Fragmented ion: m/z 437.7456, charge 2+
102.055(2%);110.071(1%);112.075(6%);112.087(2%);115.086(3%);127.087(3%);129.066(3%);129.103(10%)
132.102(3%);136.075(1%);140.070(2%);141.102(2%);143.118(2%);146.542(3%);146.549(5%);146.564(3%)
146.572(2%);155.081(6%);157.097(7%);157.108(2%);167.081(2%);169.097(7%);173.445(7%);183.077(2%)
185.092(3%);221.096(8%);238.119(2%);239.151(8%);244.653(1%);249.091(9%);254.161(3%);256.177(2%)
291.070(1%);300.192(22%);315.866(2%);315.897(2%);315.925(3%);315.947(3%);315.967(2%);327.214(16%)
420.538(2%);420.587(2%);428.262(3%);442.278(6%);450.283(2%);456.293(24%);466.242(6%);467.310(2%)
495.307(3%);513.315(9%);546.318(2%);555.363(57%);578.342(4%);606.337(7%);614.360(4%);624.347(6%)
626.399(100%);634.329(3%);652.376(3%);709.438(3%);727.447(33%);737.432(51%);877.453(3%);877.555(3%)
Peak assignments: 132.102: y1 +L, 300.192: y3 +PA, 456.293: y4 +R, 555.363: y5 +V, 626.399: y6 +A, 727.447: y7 +T, 249.091: b2 +M[Oxidation]T, 709.438: y7-H2O, 185.092: b2-CH4SO, 221.096: a2, 141.102: int. PA-CO, 169.097: int. PA, 254.161: int. RP, 256.177: int. VR, 327.214: int. AVR, 428.262: int. TAVR, 112.087: immonium R-NH3
Sequence: M[Oxidation]TAVRPAL (0.99)
Mods: oxidation on M1
Molecular formula: C37H67N11O11S
Precursor error: +2.8 ppm
Matched intensity: 58%
Backbone bonds with an ion: 6 of 7
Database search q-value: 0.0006

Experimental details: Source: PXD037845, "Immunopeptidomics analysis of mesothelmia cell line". The sample under study is from Homo sapiens. Which protease was used? None; the peptides were measured undigested. What were the spectra measured on? Orbitrap Fusion.